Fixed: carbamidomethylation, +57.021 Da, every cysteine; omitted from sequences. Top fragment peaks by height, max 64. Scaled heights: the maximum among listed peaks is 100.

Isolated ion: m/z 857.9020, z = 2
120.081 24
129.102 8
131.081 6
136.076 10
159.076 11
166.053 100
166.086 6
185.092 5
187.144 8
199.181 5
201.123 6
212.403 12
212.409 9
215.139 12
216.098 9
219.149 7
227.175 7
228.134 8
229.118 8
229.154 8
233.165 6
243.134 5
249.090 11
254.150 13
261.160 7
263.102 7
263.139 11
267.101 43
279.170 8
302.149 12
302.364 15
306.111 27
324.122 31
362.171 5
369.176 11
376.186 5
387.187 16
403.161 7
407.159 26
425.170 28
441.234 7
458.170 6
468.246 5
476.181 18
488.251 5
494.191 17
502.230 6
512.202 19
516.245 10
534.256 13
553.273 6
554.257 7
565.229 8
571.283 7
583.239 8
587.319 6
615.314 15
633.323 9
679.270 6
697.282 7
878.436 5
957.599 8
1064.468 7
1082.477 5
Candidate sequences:
* GTLDFVNTGLNASTGTM[+15.9949] 0.99
Precursor mass error: +0.9 ppm; Cleavages seen: 11 of 16; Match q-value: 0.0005; Neutral mass: 1713.789 Da; Residues whose order the peaks leave open: G1-T2, L3-D4, N7-L10
Annotation:
120.081 24 <immonium F>
129.102 8 <none>
131.081 6 <a2>
136.076 10 <none>
159.076 11 <b2>
166.053 100 <y1>
166.086 6 <none>
185.092 5 <none>
187.144 8 <internal TL-CO>
199.181 5 <none>
201.123 6 <internal LD-CO>
212.403 12 <none>
212.409 9 <none>
215.139 12 <internal TL>
216.098 9 <internal NT>
219.149 7 <none>
227.175 7 <none>
228.134 8 <internal LN>
229.118 8 <internal LD>
229.154 8 <none>
233.165 6 <none>
243.134 5 <none>
249.090 11 <y2-H2O>
254.150 13 <b3-H2O>
261.160 7 <none>
263.102 7 <internal DF>
263.139 11 <none>
267.101 43 <y2>
279.170 8 <none>
302.149 12 <none>
302.364 15 <none>
306.111 27 <y3-H2O>
324.122 31 <y3>
362.171 5 <internal DFV>
369.176 11 <b4-H2O>
376.186 5 <internal LDF>
387.187 16 <b4>
403.161 7 <none>
407.159 26 <y4-H2O>
425.170 28 <y4>
441.234 7 <none>
458.170 6 <none>
468.246 5 <none>
476.181 18 <none>
488.251 5 <none>
494.191 17 <y5-H2O>
502.230 6 <none>
512.202 19 <y5>
516.245 10 <b5-H2O>
534.256 13 <b5>
553.273 6 <none>
554.257 7 <none>
565.229 8 <y6-H2O>
571.283 7 <none>
583.239 8 <y6>
587.319 6 <none>
615.314 15 <b6-H2O>
633.323 9 <b6>
679.270 6 <y7-H2O>
697.282 7 <y7>
878.436 5 <none>
957.599 8 <none>
1064.468 7 <y11-H2O>
1082.477 5 <y11>

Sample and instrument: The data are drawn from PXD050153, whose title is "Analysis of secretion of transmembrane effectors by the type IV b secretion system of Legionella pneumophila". The specimen is from Legionella pneumophila. Protein digestion was performed with trypsin. Measured on Q Exactive (HCD).